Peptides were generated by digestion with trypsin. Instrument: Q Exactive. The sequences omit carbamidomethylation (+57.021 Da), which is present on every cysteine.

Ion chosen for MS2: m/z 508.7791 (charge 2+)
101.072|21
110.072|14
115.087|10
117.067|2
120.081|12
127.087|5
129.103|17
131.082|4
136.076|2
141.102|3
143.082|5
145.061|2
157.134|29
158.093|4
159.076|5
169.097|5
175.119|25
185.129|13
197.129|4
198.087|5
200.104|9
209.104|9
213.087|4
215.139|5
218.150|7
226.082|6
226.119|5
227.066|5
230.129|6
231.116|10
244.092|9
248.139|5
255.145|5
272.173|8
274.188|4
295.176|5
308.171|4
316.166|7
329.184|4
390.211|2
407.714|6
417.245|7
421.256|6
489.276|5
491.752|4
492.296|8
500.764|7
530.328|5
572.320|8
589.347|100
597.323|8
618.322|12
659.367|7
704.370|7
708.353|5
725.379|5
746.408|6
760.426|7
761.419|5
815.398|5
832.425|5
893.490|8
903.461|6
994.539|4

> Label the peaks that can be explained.
101.072 is Q immonium, 120.081 is F immonium, 141.102 is internal PA-CO, 157.134 is a2, 158.093 is y1-NH3, 169.097 is internal PA, 175.119 is y1, 185.129 is b2, 200.104 is internal AQ, 213.087 is internal DP, 244.092 is internal QD, 274.188 is y2, 295.176 is y5++, 316.166 is internal PAF, 407.714 is y7-H2O++, 421.256 is y3, 492.296 is y4, 572.320 is y5-NH3, 589.347 is y5, 704.370 is y6, 815.398 is y7-NH3, 832.425 is y7, 903.461 is y8

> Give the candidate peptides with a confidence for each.
#1 LAQDPAFVR	near certain

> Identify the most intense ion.
m/z 589.347 is labelled y5, which refers to the last 5 residues (PAFVR), charge 1+.